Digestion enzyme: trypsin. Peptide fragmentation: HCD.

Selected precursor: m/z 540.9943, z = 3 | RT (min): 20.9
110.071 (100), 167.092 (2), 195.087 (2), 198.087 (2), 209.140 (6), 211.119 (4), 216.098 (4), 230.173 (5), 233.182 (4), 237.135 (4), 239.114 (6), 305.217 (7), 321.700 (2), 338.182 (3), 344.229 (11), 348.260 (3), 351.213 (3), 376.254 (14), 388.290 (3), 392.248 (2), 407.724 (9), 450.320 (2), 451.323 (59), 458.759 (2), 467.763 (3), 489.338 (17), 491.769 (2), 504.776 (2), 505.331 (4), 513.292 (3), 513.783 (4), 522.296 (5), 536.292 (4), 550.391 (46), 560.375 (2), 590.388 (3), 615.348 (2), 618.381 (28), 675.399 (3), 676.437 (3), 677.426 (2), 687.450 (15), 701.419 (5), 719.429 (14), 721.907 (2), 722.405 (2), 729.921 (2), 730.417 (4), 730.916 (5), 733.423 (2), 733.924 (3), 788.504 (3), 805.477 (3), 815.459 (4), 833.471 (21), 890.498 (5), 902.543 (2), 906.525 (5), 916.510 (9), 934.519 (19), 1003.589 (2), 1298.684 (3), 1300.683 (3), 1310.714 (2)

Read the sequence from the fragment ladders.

For precursor m/z 540.9943 and charge 3+: neutral mass 1619.961 Da.

y ladder from the C-terminus, baseline water + proton = 19.018:
y1 451.323: +432.305 = K(+304.21)
y2 550.391: +99.068 = V
y3 687.450: +137.059 = H
y4 788.504: +101.054 = T
y5 902.543: +114.039 = N
y6 1003.589: +101.046 = T
Subtract the last y ion from the whole peptide (MH+): 617.38 = a gap that this step does not resolve

b ions read from the N-terminal end; the starting point is a proton (1.007):
b1 376.254: +375.247 = A with the terminal +304.21
b2 489.338: +113.084 = L/I
b3 618.381: +129.043 = E
b4 719.429: +101.048 = T
b5 833.471: +114.042 = N
b6 934.519: +101.048 = T
MH+ minus water minus the last b ion: 668.44 = a gap that this step does not resolve

The matching peptide is (+304.21)-ALETNTHVK(+304.21); 1619.949 Da is its calculated mass. The steps do not tell L from I, so the letters chosen there are not shown by the ladders.

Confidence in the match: highly likely
Fragment ions: 110.071: immonium H; 198.087: int TN-H2O; 209.140: int HV-CO; 211.119: int TH-CO; 216.098: int TN; 237.135: int HV; 239.114: int TH; 305.217: tag ion; 338.182: int THV; 344.229: y3++; 348.260: a1; 376.254: b1; 451.323: y1; 489.338: b2; 536.292: b7++; 550.391: y2; 590.388: a3; 618.381: b3; 687.450: y3; 701.419: b4-H2O; 719.429: b4; 788.504: y4; 805.477: a5; 815.459: b5-H2O; 833.471: b5; 902.543: y5; 906.525: a6; 916.510: b6-H2O; 934.519: b6; 1003.589: y6